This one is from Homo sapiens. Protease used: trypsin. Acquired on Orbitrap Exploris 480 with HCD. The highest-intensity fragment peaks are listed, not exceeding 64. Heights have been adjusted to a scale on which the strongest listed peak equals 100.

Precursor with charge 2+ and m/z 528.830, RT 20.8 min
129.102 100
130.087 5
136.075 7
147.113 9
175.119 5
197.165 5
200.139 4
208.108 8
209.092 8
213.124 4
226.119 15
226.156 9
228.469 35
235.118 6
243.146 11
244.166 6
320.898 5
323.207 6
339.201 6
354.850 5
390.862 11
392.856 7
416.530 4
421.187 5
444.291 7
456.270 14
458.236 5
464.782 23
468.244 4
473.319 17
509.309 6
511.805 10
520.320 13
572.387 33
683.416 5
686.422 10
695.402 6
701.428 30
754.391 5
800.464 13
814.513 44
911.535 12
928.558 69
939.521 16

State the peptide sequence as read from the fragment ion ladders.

Given a precursor m/z of 528.830 and a charge of 2+, the neutral mass equals 1055.645 Da.

For the y series, read from the C-terminus and start from water plus a proton (19.018):
y1 147.113: +128.095 = K
y 473.319: +326.206 = an unassigned stretch
y 572.387: +99.068 = V
y 701.428: +129.041 = E
y 814.513: +113.085 = L/I
y 928.558: +114.045 = N
From the last y ion up to MH+: 128.09 = K

Together the steps give KNLEV[gap 326.206]K, with each open stretch written as its mass. L = Leu or Ile.

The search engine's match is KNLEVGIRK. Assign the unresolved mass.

326.206 = GIR (calculated 326.207)
Whole peptide: calculated 1055.645 Da, measured 1055.645.

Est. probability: 0.99
Marked peaks: 129.102 y1-H2O; 130.087 y1-NH3; 147.113 y1; 226.119 b2-NH3; 243.146 b2; 339.201 b3-NH3; 456.270 y8-NH3(2+); 464.782 y8(2+); 468.244 b4-NH3; 473.319 y4; 520.320 parent-NH3(2+); 572.387 y5; 683.416 y6-H2O; 701.428 y6; 814.513 y7; 911.535 y8-NH3; 928.558 y8